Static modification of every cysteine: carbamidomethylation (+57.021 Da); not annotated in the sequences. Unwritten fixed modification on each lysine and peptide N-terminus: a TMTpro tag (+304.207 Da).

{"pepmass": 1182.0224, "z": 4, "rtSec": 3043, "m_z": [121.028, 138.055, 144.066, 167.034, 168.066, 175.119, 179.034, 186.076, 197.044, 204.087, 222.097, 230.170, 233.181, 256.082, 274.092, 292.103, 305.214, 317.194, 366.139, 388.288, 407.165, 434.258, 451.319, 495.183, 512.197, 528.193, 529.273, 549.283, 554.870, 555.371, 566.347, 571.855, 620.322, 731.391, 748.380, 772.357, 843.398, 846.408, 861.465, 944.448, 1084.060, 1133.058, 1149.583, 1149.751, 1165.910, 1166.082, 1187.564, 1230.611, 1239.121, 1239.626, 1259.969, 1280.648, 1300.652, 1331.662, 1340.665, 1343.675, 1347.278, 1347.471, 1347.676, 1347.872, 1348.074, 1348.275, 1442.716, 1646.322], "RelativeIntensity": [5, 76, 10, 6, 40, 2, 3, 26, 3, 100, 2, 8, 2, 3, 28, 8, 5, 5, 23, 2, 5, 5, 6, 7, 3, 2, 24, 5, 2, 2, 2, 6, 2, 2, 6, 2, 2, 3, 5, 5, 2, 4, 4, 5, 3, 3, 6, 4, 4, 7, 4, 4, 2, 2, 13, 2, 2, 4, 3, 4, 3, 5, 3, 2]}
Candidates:
- EDAQINTTIGSVTAQDPDAAR plus an N-glycan near 2247 Da; its composition is open, taking the precursor as the M+1 isotope peak | fairly confident
Measured neutral mass: 4724.060 Da
Peak annotations: 138.055 (HexNAc fragment oxonium), 144.066 (HexNAc fragment oxonium), 168.066 (HexNAc-2H2O oxonium), 175.119 (y1), 186.076 (HexNAc-H2O oxonium), 204.087 (HexNAc oxonium), 274.092 (NeuAc-H2O oxonium), 292.103 (NeuAc oxonium), 305.214 (whole tag), 317.194 (y3), 366.139 (HexHexNAc oxonium), 434.258 (b1), 512.197 (HexHexNAcFuc oxonium), 528.193 (Hex2HexNAc oxonium), 529.273 (y5), 549.283 (b2), 620.322 (b3), 748.380 (b4), 772.357 (y7), 843.398 (y8), 861.465 (b5), 944.448 (y9), 1187.564 (y12), 1239.121 (Y0^2+), 1239.626 (Y0^2+ 13C), 1300.652 (y13), 1340.665 (Y1^2+)

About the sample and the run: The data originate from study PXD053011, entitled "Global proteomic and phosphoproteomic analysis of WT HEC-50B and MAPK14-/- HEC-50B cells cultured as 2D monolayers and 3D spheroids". Sample organism: Homo sapiens. Recorded for this sample: strain: HEC-50B; material: cells; time: 12 days culture; extract: phosphopeptides (Fe-NTA enrichment); mixed conditions: wild type and MAPK14 knockout, 2D monolayer and 3D spheroid; fraction: 4. Proteins were cut into peptides with trypsin. MS/MS on Orbitrap Exploris 480, fragmentation by HCD.